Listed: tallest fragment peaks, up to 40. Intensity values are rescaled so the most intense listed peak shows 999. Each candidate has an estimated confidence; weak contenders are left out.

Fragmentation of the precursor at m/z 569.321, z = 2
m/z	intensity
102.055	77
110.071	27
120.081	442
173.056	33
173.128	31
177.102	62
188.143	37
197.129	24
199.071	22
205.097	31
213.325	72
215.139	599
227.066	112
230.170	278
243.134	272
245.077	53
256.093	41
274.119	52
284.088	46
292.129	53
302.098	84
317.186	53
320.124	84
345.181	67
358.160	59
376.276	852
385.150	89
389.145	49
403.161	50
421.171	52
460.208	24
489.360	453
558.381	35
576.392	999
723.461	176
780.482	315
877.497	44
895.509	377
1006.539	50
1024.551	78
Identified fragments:
- y1, 376.28
- y2, 489.36
- y3, 576.39
- y4, 723.46
- y5, 780.48
- y6, 895.51
- y7, 1024.55
- b2, 243.13
- b3, 358.16
- y3-H2O, 558.38
- y6-H2O, 877.50
- y7-H2O, 1006.54
- a2, 215.14
- DG internal, 173.06
- GF-CO internal, 177.10
- GF internal, 205.10
- ED-H2O internal, 227.07
- ED internal, 245.08
- GFS-H2O internal, 274.12
- EDG-H2O internal, 284.09
- GFS internal, 292.13
- EDG internal, 302.10
- DGF internal, 320.12
- immonium E, 102.06
- immonium F, 120.08
- whole tag, 230.17
Rank 1: IEDGFSLK(tmt) - 99%
Chemical formula: C49[13C]4H85N10[15N]O16
Explained intensity: 90%
Bond coverage: 7 of 7
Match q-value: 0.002
From protein: Antithrombin-III (SERPINC1, P01008)
Protein's organism: Homo sapiens
Residues the ladder does not order: none

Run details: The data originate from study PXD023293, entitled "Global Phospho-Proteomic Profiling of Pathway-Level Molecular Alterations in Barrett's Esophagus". The material is from Homo sapiens. The protease used was trypsin. Instrument of acquisition: Q Exactive HF-X. Fragments with a clear isotope pattern were recalculated as singly charged ions.